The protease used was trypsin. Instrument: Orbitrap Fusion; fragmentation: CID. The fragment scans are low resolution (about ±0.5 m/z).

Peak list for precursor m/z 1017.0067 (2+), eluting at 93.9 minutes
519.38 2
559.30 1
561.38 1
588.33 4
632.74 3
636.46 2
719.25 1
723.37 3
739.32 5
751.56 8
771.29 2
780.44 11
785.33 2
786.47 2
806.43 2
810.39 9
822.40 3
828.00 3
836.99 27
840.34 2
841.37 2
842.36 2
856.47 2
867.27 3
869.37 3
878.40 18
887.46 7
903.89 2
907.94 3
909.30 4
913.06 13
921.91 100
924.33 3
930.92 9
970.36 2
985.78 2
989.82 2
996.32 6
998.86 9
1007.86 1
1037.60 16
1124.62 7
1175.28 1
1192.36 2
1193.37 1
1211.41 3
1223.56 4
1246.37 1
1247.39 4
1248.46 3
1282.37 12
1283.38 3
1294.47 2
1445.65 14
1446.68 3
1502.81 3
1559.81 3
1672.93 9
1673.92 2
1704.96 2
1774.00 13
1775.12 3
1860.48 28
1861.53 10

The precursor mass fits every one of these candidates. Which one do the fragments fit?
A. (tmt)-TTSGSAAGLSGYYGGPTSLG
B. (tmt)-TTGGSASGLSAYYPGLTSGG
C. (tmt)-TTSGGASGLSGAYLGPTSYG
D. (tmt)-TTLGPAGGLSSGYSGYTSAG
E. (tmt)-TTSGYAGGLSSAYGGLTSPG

Choose E, (tmt)-TTSGYAGGLSSAYGGLTSPG.

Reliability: near certain, 99%
Peak annotations: 588.33 y7, 739.32 b5, 751.56 y8, 810.39 b6, 822.40 y9, 867.27 b7, 909.30 y10, 924.33 b8, 996.32 y11, 1037.60 b9, 1124.62 b10, 1211.41 b11, 1223.56 y14, 1282.37 b12, 1283.38 b12 isotope, 1294.47 y15, 1445.65 b13, 1446.68 b13 isotope, 1502.81 b14, 1559.81 b15, 1672.93 b16, 1673.92 b16 isotope, 1774.00 b17, 1775.12 b17 isotope